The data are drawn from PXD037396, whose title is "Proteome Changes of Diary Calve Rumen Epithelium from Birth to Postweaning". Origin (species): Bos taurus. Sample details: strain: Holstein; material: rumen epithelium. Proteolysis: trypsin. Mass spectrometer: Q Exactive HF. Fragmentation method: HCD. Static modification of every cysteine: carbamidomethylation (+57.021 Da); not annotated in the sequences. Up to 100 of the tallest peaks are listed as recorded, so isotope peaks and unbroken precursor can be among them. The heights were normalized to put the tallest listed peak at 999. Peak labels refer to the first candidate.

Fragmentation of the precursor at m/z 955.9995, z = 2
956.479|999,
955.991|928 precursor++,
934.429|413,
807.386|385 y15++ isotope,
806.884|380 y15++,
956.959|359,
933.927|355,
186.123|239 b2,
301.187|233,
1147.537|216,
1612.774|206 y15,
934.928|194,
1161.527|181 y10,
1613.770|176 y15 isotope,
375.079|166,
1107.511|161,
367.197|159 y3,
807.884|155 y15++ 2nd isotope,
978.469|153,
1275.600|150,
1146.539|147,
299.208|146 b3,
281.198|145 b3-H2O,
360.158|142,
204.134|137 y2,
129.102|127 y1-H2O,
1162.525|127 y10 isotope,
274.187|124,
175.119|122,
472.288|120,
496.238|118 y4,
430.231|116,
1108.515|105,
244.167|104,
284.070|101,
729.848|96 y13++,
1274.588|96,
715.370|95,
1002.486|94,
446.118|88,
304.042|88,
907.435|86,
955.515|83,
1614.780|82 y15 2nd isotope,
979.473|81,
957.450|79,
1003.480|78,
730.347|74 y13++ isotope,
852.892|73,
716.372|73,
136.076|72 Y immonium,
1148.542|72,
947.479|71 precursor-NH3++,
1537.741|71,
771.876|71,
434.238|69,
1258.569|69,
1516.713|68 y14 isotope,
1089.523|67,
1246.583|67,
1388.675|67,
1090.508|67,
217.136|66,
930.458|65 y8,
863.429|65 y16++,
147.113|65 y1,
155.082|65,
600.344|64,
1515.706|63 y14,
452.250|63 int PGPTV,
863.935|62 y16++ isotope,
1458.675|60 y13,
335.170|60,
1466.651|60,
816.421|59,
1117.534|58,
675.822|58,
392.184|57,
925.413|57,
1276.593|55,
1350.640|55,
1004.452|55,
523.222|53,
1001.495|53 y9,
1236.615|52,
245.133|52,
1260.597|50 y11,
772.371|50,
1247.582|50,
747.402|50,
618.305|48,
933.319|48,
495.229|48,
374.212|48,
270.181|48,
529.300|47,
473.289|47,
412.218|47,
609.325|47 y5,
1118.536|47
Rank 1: GKLPGPTVCASYALEYGK (0.90)
Monoisotopic mass: 1909.9608 Da
Error: +12.4 ppm
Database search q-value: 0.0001
Stretches of unproven order: G1-K2, P6-T7, S11-A13
Probably mixed in: MLDYLQGSGETPQTDVR, charge 2, m/z 955.45; its peaks: 175.119 is y1 | 245.133 is b2 | 274.187 is y2 | 360.158 is b3 | 523.222 is b4 | 715.370 is y6 | 816.421 is y7 | 1002.486 is y9 | 1089.523 is y10 | 1146.539 is y11 | 1274.588 is y12